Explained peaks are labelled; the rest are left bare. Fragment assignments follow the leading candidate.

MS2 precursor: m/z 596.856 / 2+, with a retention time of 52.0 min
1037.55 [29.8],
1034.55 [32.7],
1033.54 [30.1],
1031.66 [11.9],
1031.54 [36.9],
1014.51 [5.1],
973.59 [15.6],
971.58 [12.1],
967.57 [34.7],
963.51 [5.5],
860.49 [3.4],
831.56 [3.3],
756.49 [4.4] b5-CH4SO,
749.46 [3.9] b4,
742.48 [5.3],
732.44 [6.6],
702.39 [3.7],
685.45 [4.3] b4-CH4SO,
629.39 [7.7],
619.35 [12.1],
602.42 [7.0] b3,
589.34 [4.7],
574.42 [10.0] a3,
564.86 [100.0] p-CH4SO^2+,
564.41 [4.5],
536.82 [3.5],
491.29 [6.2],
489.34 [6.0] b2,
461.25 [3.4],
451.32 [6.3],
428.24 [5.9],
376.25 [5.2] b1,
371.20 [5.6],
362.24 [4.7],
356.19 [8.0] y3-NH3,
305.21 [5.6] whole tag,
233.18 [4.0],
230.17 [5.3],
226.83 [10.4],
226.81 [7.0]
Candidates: {"(tmtpro)-ALIM(ox)APTR": "fairly confident, 90%"}
Monoisotopic mass: 1191.6970 Da | Explained intensity: 32% | Cleavages seen: 4 of 7 | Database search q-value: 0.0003 | Neutral mass: 1191.697 Da
Looks chimeric with: (tmtpro)-WQIQGTR (2+, m/z 596.84): y4 461.25, b2 619.35, y6 702.39, b3 732.44, b4 860.49

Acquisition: Protease used: trypsin. The instrument in this experiment was Orbitrap Fusion Lumos.